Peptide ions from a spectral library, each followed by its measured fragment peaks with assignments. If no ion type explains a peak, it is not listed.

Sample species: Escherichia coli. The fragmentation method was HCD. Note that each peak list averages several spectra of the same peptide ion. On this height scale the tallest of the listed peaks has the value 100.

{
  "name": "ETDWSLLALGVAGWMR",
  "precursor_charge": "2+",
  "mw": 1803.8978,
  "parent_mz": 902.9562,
  "mass_to_charge": [776.3963, 175.1204, 159.0929, 960.5187, 889.4785, 890.4803, 1073.6012, 620.3049, 549.2642, 213.0885, 621.2997, 719.3679, 231.0977, 891.4725],
  "rel_int": [100.00, 97.19, 74.80, 71.84, 54.13, 54.13, 42.06, 38.51, 26.19, 22.95, 22.59, 20.08, 19.18, 19.03],
  "label": ["y7", "y1", "immonium W", "y9", "y8", "y8+i", "y10", "y5", "y4", "b2-H2O", "y5+i", "y6", "b2", "y8+2i"]
}
Assignment confidence: 99%

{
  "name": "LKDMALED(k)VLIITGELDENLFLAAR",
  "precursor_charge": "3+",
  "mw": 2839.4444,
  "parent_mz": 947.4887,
  "mass_to_charge": [1300.1453, 933.5189, 1141.5986, 1177.1219, 1291.6428, 1243.1250, 909.8036, 1242.6415, 1048.5483, 242.1880, 1085.0492, 941.4911, 357.2177, 1274.6515, 1347.6945, 1448.7465, 1168.6055, 1291.1530, 1161.6261, 1273.6425, 804.4750, 915.4982, 1076.0435, 1561.8191, 1166.5718, 318.1136, 339.2049, 300.1580],
  "rel_int": [100.00, 54.56, 41.52, 40.23, 38.22, 36.51, 35.73, 34.28, 30.67, 29.39, 28.10, 24.10, 22.93, 22.33, 21.80, 21.33, 19.77, 19.02, 17.86, 17.18, 15.81, 15.26, 14.88, 12.90, 12.57, 9.36, 9.18, 8.07],
  "label": ["y23^2", "y8", "y20^2", "y21^2", "y23-NH3^2", "y22^2+i", "y24^3", "y22^2", "y9", "b2", "y19^2", "prec-H2O^3", "b3", "y11-NH3+i", "y12", "y13", "y21-NH3^2", "y23-H2O^2", "y10", "y11-NH3", "y7", "y8-H2O", "b19^2", "y14", "b10", "DMA internal", "b3-H2O", "GEL internal"]
}
Assignment confidence: 99%